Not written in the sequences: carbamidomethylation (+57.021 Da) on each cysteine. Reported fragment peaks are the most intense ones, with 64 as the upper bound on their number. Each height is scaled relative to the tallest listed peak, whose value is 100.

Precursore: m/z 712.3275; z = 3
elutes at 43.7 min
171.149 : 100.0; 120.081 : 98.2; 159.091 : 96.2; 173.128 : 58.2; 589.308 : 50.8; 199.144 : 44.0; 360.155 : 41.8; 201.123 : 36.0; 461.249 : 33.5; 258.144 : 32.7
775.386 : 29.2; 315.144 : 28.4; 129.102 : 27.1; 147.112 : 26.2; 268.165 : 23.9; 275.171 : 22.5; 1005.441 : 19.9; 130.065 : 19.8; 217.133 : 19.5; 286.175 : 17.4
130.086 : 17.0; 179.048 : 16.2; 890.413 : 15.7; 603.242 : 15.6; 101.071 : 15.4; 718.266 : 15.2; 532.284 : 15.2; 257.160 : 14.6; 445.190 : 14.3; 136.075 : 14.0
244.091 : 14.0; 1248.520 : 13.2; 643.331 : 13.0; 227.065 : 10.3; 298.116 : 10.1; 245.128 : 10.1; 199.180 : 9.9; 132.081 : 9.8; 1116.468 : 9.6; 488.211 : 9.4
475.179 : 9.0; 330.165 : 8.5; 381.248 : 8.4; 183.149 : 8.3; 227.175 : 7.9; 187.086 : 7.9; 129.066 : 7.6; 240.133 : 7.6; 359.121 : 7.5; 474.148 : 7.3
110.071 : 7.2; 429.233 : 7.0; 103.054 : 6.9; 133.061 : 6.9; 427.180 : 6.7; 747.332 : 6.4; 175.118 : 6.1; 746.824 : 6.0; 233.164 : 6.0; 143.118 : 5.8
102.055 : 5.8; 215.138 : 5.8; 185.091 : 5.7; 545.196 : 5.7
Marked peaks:
147.112,y1 +K
275.171,y2 +Q
461.249,y3 +W
532.284,y4 +A
589.308,y5 +G
775.386,y6 +W
890.413,y7 +D
1005.441,y8 +D
1248.520,y10 +DQ
746.824,y12(2+) +PF
199.144,b2 +VV
286.175,b3 +S
643.331,b6 +IED
129.102,y1-H2O
130.086,y1-NH3
257.160,y2-H2O
258.144,y2-NH3
1116.468,y9-NH3
268.165,b3-H2O
381.248,b4-H2O
171.149,a2
129.066,internal GA
173.128,internal SI-CO
201.123,internal SI
217.133,internal PF-CO
244.091,internal DQ
245.128,internal PF
315.144,internal WQ
330.165,internal SIE
359.121,internal DQD
360.155,internal DPF
429.233,internal VSIE
445.190,internal SIED
474.148,internal DQDD
475.179,internal DPFD
488.211,internal PFDQ
545.196,internal QDDW
603.242,internal PFDQD
718.266,internal PFDQDD
101.071,immonium Q
102.055,immonium E
120.081,immonium F
159.091,immonium W
747.332,y12(2+)+i
Likeliest peptide: VVSIEDPFDQDDWGAWQK
How sure: 99%
PTMs: none | Formula: C97H135N23O32 | Explained intensity: 86% | Bonds covered: 12 of 17 | Residues whose order the peaks leave open: I4-D6, P7-F8, D9-Q10

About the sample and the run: Sample origin: Homo sapiens. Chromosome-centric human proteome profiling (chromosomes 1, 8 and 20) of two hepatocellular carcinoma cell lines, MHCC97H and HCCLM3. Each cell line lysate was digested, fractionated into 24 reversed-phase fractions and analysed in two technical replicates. Sample conditions: run type: fraction series; strain: HCCLM3; material: cells; health: hepatocellular carcinoma; method: Q Exactive, data-dependent LC-MS/MS. The fragments were produced by HCD.